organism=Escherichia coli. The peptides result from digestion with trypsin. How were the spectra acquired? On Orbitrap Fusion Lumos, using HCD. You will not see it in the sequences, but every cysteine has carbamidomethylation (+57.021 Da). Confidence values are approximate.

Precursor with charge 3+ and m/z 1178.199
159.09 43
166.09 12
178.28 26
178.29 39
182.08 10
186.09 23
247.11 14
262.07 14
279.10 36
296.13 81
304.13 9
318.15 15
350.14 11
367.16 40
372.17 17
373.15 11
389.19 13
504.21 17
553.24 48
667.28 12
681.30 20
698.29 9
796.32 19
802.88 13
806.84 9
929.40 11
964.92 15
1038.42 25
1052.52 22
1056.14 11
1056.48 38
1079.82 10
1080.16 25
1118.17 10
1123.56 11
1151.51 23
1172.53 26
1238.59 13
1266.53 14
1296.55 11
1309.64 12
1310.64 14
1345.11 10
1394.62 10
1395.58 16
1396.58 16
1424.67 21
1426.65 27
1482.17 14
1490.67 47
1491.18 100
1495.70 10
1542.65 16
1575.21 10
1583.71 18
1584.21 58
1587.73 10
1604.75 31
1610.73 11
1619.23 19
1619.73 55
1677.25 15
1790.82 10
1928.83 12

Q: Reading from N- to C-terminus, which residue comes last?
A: Tyrosine, symbol Y.

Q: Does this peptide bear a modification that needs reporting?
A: Yes, this peptide has oxidation on M2.

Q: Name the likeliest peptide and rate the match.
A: VM[Oxidation]AADYENQLDEFSLDAPIVAHENYQWANY 99%

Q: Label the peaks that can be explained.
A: 159.09: imm(W); 182.08: y1; 186.09: internal-AN; 247.11: b2; 279.10: y2-NH3; 296.13: y2; 318.15: b3; 350.14: y3-NH3; 367.16: y3; 372.17: internal-WAN; 389.19: b4; 504.21: b5; 553.24: y4; 667.28: b6; 681.30: y5; 796.32: b7; 802.88: y13 2+; 1038.42: b9; 1151.51: b10; 1172.53: parent-NH3 3+; 1266.53: b11; 1345.11: b24 2+; 1394.62: y11; 1395.58: b12; 1396.58: b12 isotope; 1426.65: b25 2+; 1482.17: b26-NH3 2+; 1490.67: b26 2+; 1491.18: b26 2+ isotope; 1542.65: b13; 1575.21: b27-NH3 2+; 1583.71: b27 2+; 1584.21: b27 2+ isotope; 1587.73: y13-NH3; 1604.75: y13; 1610.73: b28-NH3 2+; 1619.23: b28 2+; 1619.73: b28 2+ isotope; 1790.82: y15; 1928.83: b17

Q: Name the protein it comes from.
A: Galactokinase (galK, P0A6T4), residues 66 to 95.

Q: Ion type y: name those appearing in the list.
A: y1, y2, y3, y4, y5, y11, y13 and y15.